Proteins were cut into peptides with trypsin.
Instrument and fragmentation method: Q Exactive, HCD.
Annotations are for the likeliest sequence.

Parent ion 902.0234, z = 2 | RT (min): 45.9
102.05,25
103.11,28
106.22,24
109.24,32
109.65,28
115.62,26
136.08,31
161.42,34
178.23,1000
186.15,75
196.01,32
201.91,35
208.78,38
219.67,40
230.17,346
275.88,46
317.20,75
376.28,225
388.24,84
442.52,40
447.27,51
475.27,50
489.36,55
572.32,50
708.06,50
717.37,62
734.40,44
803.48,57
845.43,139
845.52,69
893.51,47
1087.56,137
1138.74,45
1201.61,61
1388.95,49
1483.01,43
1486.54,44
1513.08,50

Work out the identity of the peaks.
imm E at 102.05 | whole tag at 230.17 | b(1) at 317.20 | y(1) at 376.28 | b(2) at 388.24 | a(3) at 447.27 | b(3) at 475.27 | y(2) at 489.36 | b(5) at 717.37 | b(6) at 845.43 | y(5) at 845.52 | precursor-17^2+ at 893.51 | b(8) at 1087.56 | b(9) at 1201.61

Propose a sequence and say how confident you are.
[TMT6plex]-SASQNQIENLIK[TMT6plex]
Probability correct: 99%

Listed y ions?
y1, y2 and y5.

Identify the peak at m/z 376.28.
The peak at m/z 376.28 is assigned to y(1), which represents the last residue (K), charge 1+.

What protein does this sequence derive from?
Sperm associated antigen 17 (Spag17, D3ZXP4), residues 2001 to 2012.